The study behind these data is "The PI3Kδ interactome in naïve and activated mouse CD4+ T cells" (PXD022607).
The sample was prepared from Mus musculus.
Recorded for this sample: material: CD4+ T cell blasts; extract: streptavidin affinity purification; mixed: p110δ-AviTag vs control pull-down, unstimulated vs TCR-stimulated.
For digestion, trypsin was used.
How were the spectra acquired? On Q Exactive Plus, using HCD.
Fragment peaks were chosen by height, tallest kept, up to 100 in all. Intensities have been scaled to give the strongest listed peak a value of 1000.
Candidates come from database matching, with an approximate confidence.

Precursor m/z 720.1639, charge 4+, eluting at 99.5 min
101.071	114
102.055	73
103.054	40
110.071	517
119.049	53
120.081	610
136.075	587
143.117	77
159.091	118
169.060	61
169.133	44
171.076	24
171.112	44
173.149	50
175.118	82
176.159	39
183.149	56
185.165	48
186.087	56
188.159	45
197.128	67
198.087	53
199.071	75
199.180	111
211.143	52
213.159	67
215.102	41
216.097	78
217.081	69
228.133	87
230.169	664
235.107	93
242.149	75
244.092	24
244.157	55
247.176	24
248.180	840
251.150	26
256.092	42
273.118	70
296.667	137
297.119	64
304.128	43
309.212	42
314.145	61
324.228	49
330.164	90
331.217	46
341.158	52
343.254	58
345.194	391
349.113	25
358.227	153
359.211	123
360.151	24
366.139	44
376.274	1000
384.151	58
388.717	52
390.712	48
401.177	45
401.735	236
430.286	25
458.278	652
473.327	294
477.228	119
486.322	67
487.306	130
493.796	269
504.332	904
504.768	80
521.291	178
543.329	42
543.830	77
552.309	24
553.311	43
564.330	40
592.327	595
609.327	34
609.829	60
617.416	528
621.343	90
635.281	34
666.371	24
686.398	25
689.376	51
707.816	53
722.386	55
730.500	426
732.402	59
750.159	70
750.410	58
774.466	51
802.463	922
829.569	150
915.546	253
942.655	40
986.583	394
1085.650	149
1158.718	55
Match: (+229.16)-QYAPLLAVFSSQGQSELVLLQK(+229.16) - very high
Theoretical neutral mass: 2876.6417 Da; Precursor error: -5.3 ppm; Matched intensity: 61%; Bond coverage: 15 of 21; Protein match: eIF5-mimic protein 1 (Bzw2, Q91VK1); Position in protein: 324-345; Organism: Mus musculus; Observed mass: 2876.626 Da; Residues the ladder does not order: F9-Q14, S15-E16
What each peak is:
y1 +K(+229.16) 376.274
y2 +Q 504.332
y3 +L 617.416
y3^2 309.212
y4 +L 730.500
y5 +V 829.569
y6 +L 942.655
y8 +SE 1158.718
b1 +(+229.16)-Q 358.227
b2 +Y 521.291
b3 +A 592.327
b4 +P 689.376
b5 +L 802.463
b6 +L 915.546
b7 +A 986.583
b8 +V 1085.650
y2-H2O 486.322
y2-NH3 487.306
y2-NH3^2 244.157
a3 564.330
a5 774.466
int. AV-CO 143.117
int. AV 171.112
int. PL-CO 183.149
int. LV-CO 185.165
int. QG 186.087
int. SQ-H2O 198.087
int. SE-H2O 199.071
int. PL 211.143
int. LV 213.159
int. SQ 216.097
int. SE 217.081
int. YA 235.107
int. LQ 242.149
int. SQG 273.118
int. QGQ 314.145
int. PLL 324.228
int. SEL 330.164
int. SSQG 360.151
int. SQGQ 401.177
Imm-Q 101.071
Imm-E 102.055
Imm-F 120.081
Imm-Y 136.075
intact tag 230.169